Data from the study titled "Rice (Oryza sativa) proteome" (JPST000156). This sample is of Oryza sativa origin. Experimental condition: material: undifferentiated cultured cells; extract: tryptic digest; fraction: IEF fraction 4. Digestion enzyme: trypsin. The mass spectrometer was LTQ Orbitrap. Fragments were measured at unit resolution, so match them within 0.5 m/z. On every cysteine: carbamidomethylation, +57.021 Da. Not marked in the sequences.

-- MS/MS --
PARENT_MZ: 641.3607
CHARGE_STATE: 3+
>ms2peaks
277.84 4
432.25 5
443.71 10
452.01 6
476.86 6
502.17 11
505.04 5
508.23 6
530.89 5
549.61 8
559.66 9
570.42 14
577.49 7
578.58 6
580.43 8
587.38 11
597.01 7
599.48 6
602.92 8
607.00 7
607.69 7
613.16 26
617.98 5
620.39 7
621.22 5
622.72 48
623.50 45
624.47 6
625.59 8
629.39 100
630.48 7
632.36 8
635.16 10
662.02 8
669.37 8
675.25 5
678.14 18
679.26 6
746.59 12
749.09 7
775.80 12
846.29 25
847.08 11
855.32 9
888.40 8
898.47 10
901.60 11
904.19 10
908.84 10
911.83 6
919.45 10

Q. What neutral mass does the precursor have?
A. Multiplying (m/z − 1.00728) by 3 gives a neutral mass of 1921.060 Da.

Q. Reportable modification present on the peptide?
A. None to report.

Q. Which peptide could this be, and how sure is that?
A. VLTDFVASAVGIATPVAYK
Certainty: 99%

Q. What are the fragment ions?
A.
ion	m/z
y6	678.14
y9	919.45
y17 2+	855.32
y18 2+	911.83
b6	675.25
b9	904.19
b10 2+	502.17
b11 2+	530.89
b12 2+	587.38
b13 2+	622.72
b18 2+	888.40
y17-H2O 2+	846.29
b9-H2O 2+	443.71
y6 M+1	679.26

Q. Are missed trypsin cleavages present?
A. No missed cleavages.